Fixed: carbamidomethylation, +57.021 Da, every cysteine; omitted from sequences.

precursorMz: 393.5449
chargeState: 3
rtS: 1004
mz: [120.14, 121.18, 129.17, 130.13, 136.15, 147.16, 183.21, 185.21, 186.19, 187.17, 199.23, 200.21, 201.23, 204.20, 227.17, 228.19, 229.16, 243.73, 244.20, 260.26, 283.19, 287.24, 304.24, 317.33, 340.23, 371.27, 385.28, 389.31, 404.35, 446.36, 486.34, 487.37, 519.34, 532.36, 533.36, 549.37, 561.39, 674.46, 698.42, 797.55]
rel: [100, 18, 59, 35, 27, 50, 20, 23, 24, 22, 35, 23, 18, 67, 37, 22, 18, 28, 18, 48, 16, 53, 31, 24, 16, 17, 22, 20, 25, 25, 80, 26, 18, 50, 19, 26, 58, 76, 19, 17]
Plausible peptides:
1. FRLDQDSLGK, 99%
Chemical formula: C51H83N15O17
Mass error: +3.2 ppm
Matched intensity: 44%
Backbone bonds with an ion: 7 of 9
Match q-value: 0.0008
Species: Nitrosopumilus maritimus
Labelled peaks:
mz,ion
147.16,y1
204.20,y2
317.33,y3
404.35,y4
519.34,y5
260.26,y5^2+
304.24,b2
532.36,b4
129.17,y1-18
186.19,y2-18
287.24,b2-17
389.31,a3
120.14,imm F
533.36,b4 13C

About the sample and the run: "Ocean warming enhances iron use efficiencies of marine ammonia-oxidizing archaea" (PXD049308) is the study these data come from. Taxon: Nitrosopumilus maritimus SCM1. The sample: strain: SCM1; material: whole cells; medium: trace metal clean medium with 1 mM ammonia. Cleaved with trypsin. Measured on Orbitrap Fusion. Fragment m/z values are accurate only to about 0.5.